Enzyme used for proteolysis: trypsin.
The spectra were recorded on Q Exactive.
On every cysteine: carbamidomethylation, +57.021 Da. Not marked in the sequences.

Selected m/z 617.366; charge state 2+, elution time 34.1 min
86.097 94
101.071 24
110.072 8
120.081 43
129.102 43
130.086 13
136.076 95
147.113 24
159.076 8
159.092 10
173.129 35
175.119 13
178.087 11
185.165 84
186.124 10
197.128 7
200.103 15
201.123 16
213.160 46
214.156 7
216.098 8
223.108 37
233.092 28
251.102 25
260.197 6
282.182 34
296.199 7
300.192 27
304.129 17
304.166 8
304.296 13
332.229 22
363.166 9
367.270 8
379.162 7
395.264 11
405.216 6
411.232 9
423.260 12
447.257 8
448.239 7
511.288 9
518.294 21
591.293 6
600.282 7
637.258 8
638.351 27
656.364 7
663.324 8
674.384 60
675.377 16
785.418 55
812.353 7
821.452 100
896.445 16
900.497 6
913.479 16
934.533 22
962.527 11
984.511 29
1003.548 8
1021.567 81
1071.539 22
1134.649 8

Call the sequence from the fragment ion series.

Taking the precursor at m/z 617.366 with its charge of 2+, we get a neutral mass of 1232.717 Da.

y series | from C-terminus | start H2O + H+ (19.018):
y1 147.113: +128.095 = K
y3 332.229: +185.116 = a gap that could be G + K
y4 447.257: +115.028 = D
y5 518.294: +71.037 = A
y 674.384: +156.090 = a gap that could be R, or G + V
y 821.452: +147.068 = F
y 934.533: +113.081 = L/I
y 1021.567: +87.034 = S
y 1134.649: +113.082 = L/I
Step from the final y ion to the whole peptide (MH+): 99.08 = V

Beginning at a proton (1.007), read the b ions from the N-terminus:
b2 213.160: +212.153 = a gap that could be L/I + V
b3 300.192: +87.032 = S

That gives VLSLF(156.090 Da)AD(185.116 Da)K; these steps do not settle the rest. Leu and Ile weigh the same, so both are written L.

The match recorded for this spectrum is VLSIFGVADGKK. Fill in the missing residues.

- GV: calculated 156.090, observed 156.090
- GK: calculated 185.116, observed 185.116
Peptide mass: 1232.713 Da (calculated).

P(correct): 99%
Explained peaks:
y1: 147.11
y3: 332.23
y4: 447.26
y5: 518.29
y7: 674.38
y8: 821.45
y8(2+): 411.23
y9: 934.53
y10: 1021.57
y10(2+): 511.29
y11: 1134.65
b2: 213.16
b3: 300.19
y1-H2O: 129.10
y1-NH3: 130.09
b3-H2O: 282.18
b4-H2O: 395.26
a2: 185.17
int. LS-CO: 173.13
int. GK: 186.12
int. LS: 201.12
int. FGV: 304.17
int. SIFG: 405.22
Imm-L/I: 86.10
Imm-F: 120.08
Likely co-fragmented peptide: YSAQFSQYIK (2+), giving b2 251.10, y2 260.20, y3 423.26, y5 638.35, y6 785.42, b7 812.35, y7 913.48, y8 984.51